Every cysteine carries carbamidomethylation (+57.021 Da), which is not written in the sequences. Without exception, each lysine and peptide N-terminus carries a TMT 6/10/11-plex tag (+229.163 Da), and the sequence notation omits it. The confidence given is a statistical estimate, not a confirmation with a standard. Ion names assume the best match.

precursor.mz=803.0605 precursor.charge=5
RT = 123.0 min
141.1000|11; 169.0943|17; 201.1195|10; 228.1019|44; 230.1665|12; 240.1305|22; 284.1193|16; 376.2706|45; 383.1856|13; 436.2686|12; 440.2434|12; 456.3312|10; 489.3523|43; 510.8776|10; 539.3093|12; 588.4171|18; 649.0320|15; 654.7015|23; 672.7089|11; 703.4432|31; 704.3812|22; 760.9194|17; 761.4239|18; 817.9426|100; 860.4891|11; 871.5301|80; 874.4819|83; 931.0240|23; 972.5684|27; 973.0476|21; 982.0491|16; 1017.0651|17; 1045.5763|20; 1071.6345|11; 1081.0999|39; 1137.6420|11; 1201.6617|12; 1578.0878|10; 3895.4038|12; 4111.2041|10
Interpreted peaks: y1 +K at 376.2706 | y2 +I at 489.3523 | y3 +V at 588.4171 | y4 +D at 703.4432 | y6 +PA at 871.5301 | y6^2 at 436.2686 | y7 +T at 972.5684 | y8 +V at 1071.6345 | b2 +LL at 456.3312 | b12^2 at 704.3812 | b13^2 +I at 760.9194 | b14^2 +N at 817.9426 | b15^2 +L at 874.4819 | b16^2 +L at 931.0240 | b18^2 +TA at 1017.0651 | b19^2 +G at 1045.5763 | b20^2 +A at 1081.0999 | b21^2 +L at 1137.6420 | b23^2 +AG at 1201.6617 | int. PA-CO at 141.1000 | int. PA at 169.0943 | int. SL at 201.1195 | int. PAA at 240.1305 | int. PAD at 284.1193 | int. PADV at 383.1856 | int. PAASL at 440.2434 | int. PAASLV at 539.3093 | whole tag at 230.1665 | b13^2 M+1 at 761.4239
First choice: LLLADEN[Ammonia-loss]GRVGGINLLTAGALAGVPAASLVTPADVIK
Certainty: long shot
Measured neutral mass: 4010.266 Da

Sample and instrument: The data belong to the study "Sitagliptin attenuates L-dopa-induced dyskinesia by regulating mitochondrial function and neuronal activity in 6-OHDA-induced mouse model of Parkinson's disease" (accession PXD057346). Organism: Mus musculus. Recorded for this sample: run type: fraction series; material: striatum; mixed conditions: vehicle + L-dopa and sitagliptin + L-dopa; fraction: fraction 03. The peptides come from proteins digested with trypsin. Fragmentation was carried out by HCD, with Orbitrap Exploris 240 as the instrument.